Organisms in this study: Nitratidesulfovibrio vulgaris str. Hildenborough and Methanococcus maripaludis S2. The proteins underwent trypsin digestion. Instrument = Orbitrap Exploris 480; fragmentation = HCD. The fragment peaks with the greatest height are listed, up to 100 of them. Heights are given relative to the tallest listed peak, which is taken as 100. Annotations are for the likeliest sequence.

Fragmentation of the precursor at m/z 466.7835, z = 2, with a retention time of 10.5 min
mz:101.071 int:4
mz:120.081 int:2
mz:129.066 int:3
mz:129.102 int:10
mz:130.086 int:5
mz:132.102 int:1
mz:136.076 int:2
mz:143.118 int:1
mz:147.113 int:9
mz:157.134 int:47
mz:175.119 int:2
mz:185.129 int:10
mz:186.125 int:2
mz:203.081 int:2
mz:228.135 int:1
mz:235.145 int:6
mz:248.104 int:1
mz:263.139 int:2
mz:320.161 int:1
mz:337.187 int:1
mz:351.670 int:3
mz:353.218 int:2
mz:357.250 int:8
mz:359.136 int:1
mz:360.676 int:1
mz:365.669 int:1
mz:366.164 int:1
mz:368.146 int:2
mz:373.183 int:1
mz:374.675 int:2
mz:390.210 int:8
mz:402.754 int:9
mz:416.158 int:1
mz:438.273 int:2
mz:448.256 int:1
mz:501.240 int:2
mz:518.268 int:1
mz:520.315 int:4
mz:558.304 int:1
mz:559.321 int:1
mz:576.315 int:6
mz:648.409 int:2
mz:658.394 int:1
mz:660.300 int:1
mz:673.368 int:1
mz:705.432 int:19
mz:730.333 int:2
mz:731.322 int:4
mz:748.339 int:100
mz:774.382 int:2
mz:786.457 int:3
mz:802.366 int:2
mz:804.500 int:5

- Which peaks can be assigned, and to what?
  147.11 is y1; 357.25 is y3; 520.32 is y4; 648.41 is y5; 705.43 is y6; 353.22 is y6 2+; 804.50 is y7; 402.75 is y7 2+; 438.27 is y8 2+; 129.07 is b2; 228.14 is b3; 576.32 is b6; 673.37 is b7; 337.19 is b7 2+; 786.46 is b8; 129.10 is y1-H2O; 130.09 is y1-NH3; 558.30 is b6-H2O; 101.07 is a2; 448.26 is internal VGKY; 136.08 is immonium Y

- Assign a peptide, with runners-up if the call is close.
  {"GAVGKYPIK": "very strong, 99%"}